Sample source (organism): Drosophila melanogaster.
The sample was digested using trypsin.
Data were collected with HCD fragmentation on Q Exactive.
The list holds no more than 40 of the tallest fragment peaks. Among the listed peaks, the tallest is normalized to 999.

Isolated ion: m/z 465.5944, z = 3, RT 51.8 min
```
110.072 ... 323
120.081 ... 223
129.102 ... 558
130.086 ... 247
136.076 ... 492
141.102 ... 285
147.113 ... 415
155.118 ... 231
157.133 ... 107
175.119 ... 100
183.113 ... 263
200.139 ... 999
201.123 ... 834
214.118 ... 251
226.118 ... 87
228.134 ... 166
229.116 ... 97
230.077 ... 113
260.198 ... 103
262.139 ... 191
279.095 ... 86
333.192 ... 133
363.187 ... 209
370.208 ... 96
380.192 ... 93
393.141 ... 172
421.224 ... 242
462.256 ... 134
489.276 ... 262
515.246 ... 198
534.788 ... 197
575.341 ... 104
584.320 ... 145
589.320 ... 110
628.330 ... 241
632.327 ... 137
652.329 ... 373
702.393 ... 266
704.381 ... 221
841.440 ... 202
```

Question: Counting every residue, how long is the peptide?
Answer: The peptide is 12 residues long.

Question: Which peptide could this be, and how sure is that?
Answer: NIVNLHEIVTDK
Estimated confidence: almost certain

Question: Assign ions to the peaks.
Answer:
110.072	imm. H
129.102	y1-H2O
130.086	y1-NH3
147.113	y1
200.139	a2
228.134	b2
262.139	y2
363.187	y3
380.192	int(LHE)
421.224	y7++
462.256	y4
534.788	y9++
575.341	y5
584.320	y10++
704.381	y6
841.440	y7